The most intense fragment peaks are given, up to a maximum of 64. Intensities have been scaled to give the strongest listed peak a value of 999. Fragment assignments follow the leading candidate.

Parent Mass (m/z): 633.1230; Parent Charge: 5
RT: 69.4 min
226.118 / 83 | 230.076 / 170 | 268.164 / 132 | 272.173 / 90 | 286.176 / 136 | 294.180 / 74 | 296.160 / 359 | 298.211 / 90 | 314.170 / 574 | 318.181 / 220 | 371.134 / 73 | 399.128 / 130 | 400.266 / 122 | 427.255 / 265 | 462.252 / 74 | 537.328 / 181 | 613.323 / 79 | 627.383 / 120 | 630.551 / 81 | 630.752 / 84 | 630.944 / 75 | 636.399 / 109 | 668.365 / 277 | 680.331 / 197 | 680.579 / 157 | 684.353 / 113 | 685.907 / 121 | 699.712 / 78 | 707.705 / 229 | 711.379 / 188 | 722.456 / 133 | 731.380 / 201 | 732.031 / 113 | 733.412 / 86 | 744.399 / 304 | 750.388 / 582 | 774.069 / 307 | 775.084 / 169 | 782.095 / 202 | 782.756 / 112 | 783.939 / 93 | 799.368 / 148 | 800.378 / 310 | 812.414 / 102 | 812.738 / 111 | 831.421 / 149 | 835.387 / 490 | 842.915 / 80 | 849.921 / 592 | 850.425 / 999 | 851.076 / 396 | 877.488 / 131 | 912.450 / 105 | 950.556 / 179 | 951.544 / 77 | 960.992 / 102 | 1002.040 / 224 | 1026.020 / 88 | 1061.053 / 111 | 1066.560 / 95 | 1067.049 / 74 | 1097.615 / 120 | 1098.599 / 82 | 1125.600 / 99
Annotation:
| m/z | ion |
|---|---|
| 400.266 | y3 +PRK |
| 537.328 | y4 +H |
| 636.399 | y5 +V |
| 950.556 | y8 +SNL |
| 1097.615 | y9 +F |
| 1061.053 | y18^2 |
| 707.705 | y18^3 |
| 731.380 | y19^3 +A |
| 750.388 | y20^3 +G |
| 774.069 | y21^3 +A |
| 812.414 | y22^3 +D |
| 831.421 | y23^3 +G |
| 850.425 | y24^3 +G |
| 912.450 | y25^3 +W |
| 314.170 | b3 +(+42.01)-ASL |
| 427.255 | b4 +L |
| 613.323 | b5 +W |
| 296.160 | b3-H2O |
| 286.176 | a3 |
| 230.076 | internal-GGD |
Plausible peptides:
- (+42.01)-ASLLWGGDAGAAESERLNSHFSNLVHPRK: 99%
PTMs: acetylation on the N-terminus | Molecular formula: C138H213N43O43 | Error: -0.5 ppm | Share of listed intensity explained: 43% | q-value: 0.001 | Protein match: ATP-dependent RNA helicase DDX25 (Ddx25, Q9QY15) | Precursor neutral mass: 3160.579 Da

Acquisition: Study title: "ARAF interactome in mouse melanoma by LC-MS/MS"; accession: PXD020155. This one is from Mus musculus. Recorded for this sample: strain: NRAS-mutated mouse melanoma cells; material: cultured melanoma cells; medium: HAM F-12 with 10% fetal bovine serum; extract: anti-ARAF immunoprecipitation, on-bead tryptic digest. Enzyme used for proteolysis: trypsin. Mass spectrometer Q Exactive HF-X, fragmentation HCD.